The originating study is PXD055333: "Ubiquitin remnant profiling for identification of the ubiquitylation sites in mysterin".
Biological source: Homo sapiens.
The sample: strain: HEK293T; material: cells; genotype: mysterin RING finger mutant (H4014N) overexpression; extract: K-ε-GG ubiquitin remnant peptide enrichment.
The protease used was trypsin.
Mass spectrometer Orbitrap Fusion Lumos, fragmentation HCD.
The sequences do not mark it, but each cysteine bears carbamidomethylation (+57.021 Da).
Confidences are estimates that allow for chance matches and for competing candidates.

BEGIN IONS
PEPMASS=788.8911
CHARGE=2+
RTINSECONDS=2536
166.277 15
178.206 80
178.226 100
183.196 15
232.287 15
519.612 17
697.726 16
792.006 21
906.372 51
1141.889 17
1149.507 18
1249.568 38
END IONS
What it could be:
#1 TLITK(+114.04)GCQAEADR (tentative)
Neutral mass: 1575.768 Da
Annotation: 906.37: y8, 1249.57: y10